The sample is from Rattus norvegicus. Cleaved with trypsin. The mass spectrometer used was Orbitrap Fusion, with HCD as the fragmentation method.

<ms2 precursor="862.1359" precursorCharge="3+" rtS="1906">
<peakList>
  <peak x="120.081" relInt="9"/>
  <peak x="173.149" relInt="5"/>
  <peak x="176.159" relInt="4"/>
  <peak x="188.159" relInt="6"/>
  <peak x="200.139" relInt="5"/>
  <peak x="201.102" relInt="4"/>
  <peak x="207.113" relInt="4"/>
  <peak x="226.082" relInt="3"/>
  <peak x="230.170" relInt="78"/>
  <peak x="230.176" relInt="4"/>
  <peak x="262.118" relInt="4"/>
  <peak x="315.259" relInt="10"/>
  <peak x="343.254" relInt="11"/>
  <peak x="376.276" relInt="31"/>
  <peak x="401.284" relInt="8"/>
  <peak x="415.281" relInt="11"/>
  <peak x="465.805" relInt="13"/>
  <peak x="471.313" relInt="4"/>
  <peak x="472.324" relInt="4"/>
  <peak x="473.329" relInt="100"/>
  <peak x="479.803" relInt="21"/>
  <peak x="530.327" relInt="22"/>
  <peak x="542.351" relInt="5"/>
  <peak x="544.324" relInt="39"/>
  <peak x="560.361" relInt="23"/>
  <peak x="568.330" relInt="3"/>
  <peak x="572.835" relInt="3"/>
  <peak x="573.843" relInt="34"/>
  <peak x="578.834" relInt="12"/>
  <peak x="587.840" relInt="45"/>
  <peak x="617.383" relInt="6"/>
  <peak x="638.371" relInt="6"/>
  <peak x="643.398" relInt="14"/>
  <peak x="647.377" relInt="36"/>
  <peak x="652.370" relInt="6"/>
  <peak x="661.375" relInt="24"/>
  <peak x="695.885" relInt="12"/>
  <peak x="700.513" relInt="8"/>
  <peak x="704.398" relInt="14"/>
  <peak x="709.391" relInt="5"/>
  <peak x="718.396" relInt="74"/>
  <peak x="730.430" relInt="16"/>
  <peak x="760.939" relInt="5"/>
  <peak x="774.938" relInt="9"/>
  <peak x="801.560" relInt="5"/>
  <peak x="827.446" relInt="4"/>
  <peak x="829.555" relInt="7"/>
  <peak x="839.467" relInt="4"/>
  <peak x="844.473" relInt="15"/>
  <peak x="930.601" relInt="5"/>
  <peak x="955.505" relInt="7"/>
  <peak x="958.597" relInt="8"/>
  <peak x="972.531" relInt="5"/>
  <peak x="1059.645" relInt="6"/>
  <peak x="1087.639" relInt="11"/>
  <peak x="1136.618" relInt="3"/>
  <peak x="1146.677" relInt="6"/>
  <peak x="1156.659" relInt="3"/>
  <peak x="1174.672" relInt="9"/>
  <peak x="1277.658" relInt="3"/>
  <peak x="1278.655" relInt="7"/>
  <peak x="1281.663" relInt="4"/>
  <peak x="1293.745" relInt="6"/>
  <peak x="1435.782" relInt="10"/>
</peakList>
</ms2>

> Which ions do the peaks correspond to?
y1	376.28
y2	473.33
y3	560.36
b1	343.25
b2	700.51
b3	829.56
b3++	415.28
b4	958.60
b4++	479.80
b5	1087.64
b5++	544.32
b6	1174.67
b6++	587.84
b7++	661.38
b8	1435.78
b8++	718.40
b9++	774.94
y3-H2O	542.35
y4-CH4SO	643.40
y5-CH4SO	730.43
y6-CH4SO	844.47
y7-CH4SO	972.53
b6-H2O	1156.66
b6-H2O++	578.83
b7-H2O++	652.37
b8-H2O++	709.39
a1	315.26
a3	801.56
a4	930.60
a5	1059.65
a6	1146.68
FN internal	262.12
F immonium	120.08
cleaved tag	230.17

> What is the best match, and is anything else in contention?
(tmt)-LK(tmt)EEESFNIQNSM(ox)SPK(tmt)
Estimated confidence: 99%

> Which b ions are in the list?
b1, b2, b3, b4, b5, b6, b7, b8 and b9.

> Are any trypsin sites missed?
Yes; the enzyme missed 1, after K2.